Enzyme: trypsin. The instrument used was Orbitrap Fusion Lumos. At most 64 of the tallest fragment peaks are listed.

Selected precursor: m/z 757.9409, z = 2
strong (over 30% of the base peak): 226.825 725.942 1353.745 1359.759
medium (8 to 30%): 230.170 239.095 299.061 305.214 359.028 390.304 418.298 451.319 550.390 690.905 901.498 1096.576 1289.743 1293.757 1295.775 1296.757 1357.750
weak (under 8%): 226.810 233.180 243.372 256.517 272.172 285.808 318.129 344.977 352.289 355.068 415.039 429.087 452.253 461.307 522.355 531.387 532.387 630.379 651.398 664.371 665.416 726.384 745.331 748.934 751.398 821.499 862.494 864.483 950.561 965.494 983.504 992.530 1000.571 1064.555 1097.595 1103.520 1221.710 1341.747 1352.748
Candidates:
1) [+304.2071]-M[+15.9949]LEGVDVK[+304.2071] [90%]
Elemental formula: C54[13C]14H117N11[15N]4O20S
Calculated mass: 1513.8671 Da
Share of listed intensity explained: 32%
Precursor neutral mass: 1513.867 Da
Residues whose order the peaks leave open: none
Assignments:
305.214 whole tag
451.319 y1+
452.253 b1+
550.390 y2+
630.379 b3-CH4SO+
665.416 y3+
725.942 prec-CH4SO++
748.934 prec-H2O++
751.398 b4+
821.499 y5+
901.498 b6-CH4SO+
950.561 y6+
965.494 b6+
1000.571 b7-CH4SO+
1064.555 b7+